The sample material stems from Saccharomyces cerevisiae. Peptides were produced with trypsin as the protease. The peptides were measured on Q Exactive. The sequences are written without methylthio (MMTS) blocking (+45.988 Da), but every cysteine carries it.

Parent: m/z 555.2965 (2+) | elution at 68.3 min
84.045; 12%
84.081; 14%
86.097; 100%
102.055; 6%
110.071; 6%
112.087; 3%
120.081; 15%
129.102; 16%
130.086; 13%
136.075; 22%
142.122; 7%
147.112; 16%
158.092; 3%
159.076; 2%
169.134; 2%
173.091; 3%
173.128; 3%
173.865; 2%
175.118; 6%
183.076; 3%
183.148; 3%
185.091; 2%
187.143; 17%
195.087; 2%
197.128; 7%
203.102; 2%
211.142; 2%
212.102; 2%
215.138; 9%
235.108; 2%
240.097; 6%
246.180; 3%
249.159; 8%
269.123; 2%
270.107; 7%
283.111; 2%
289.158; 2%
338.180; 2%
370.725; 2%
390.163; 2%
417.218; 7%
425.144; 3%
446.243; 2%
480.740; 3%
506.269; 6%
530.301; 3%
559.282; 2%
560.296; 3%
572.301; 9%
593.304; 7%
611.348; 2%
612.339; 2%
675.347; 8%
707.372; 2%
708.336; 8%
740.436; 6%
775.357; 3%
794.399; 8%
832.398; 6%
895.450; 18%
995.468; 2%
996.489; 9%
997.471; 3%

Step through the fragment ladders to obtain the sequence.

A neutral mass of 1108.578 Da follows from the precursor at m/z 555.2965 with charge 2+.

y series | from C-terminus | start H2O + H+ (19.018):
y1 147.112: +128.094 = K
y2 246.180: +99.068 = V
y? 560.296: +314.116 = residues left unassigned
y? 707.372: +147.076 = F
y? 794.399: +87.027 = S
y? 895.450: +101.051 = T
y? 996.489: +101.039 = T
MH+ - last y ion: 113.10 = L/I

Result: LTTSF<314.116>VK, incomplete where a mass is shown. L is written for L/I.

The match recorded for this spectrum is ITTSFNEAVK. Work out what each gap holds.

- NEA: calculated 314.123, observed 314.116
Peptide mass: 1108.576 Da (calculated).

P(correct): 0.99
Marked peaks: 84.045 -> immonium E-H2O, 84.081 -> immonium K-NH3, 86.097 -> immonium L/I, 102.055 -> immonium E, 120.081 -> immonium F, 129.102 -> y1-H2O, 130.086 -> y1-NH3, 147.112 -> y1, 185.091 -> internal TT-H2O, 187.143 -> a2, 197.128 -> b2-H2O, 203.102 -> internal TT, 215.138 -> b2, 235.108 -> internal SF, 246.180 -> y2, 560.296 -> y5, 707.372 -> y6, 775.357 -> b7-H2O, 794.399 -> y7, 895.450 -> y8, 996.489 -> y9